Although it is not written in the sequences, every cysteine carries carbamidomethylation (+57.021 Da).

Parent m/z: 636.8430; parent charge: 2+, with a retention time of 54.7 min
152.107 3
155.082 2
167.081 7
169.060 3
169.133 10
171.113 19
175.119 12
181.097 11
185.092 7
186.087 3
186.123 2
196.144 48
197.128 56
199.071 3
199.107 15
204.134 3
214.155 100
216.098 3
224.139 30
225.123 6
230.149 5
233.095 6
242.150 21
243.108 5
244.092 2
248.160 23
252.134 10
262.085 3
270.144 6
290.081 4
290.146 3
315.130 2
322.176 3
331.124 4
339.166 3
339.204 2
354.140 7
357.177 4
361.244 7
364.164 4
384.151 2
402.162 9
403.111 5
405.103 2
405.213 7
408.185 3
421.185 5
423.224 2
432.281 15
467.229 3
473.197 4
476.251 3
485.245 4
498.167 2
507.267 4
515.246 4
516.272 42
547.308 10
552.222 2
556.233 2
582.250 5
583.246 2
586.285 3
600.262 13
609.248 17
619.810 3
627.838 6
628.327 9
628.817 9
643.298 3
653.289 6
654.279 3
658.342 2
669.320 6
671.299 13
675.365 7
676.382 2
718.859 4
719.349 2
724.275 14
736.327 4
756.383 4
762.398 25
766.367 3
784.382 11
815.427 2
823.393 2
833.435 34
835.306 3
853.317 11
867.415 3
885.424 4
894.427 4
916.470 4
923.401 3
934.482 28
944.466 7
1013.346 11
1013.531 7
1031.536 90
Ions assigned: 171.113 internal PT-CO, 181.097 internal PT-H2O, 199.107 internal PT, 214.155 a_2, 216.098 internal SQ, 224.139 b_2-H2O, 225.123 b_2-NH3, 230.149 y_2-H2O, 242.150 b_2, 244.092 internal QD, 248.160 y_2, 252.134 internal PTA-H2O, 270.144 internal PTA, 315.130 internal QDA, 322.176 b_3-NH3, 331.124 internal SQD, 339.204 b_3, 357.177 internal PTAS, 361.244 y_3, 402.162 internal ASQD, 423.224 b_4-NH3, 432.281 y_4, 507.267 y_10-H2O 2+, 516.272 y_10 2+, 547.308 y_5, 600.262 internal PTASQD, 627.838 precursor-H2O 2+, 628.327 precursor-NH3 2+, 658.342 y_6-NH3, 675.365 y_6, 762.398 y_7, 815.427 y_8-H2O, 823.393 b_8-H2O, 833.435 y_8, 894.427 b_9-H2O, 916.470 y_9-H2O, 934.482 y_9, 1013.531 y_10-H2O, 1031.536 y_10
Candidates: {"QLPTASQDAITK": "99%"}
Mods: none; Formula: C54H93N15O20; Theoretical neutral mass: 1271.6721 Da; Precursor error: -0.5 ppm; Share of listed intensity explained: 59%; From protein: SPFH domain/band 7 family protein (SPO2617, Q5LQ79); Taxon: Ruegeria pomeroyi; Precursor neutral mass: 1271.671 Da; Order taken from the database: Q1-L2, T11-K12
Probably co-isolated: EMCEDGMMDR/2 at m/z 637.22, with 175.119 y_1, 290.146 y_2, 421.185 y_3, 609.248 y_5, 724.275 y_6, 853.317 y_7, 1013.346 y_8

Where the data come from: Species in the dataset: Alteromonas macleodii and Ruegeria pomeroyi DSS-3. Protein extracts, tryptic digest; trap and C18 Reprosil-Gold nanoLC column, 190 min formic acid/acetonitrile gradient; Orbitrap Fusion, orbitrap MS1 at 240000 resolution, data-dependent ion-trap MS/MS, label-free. Recorded for this sample: strain: DSS-3; material: cells; medium: acetate. For digestion, trypsin was used. Which instrument? Orbitrap Fusion.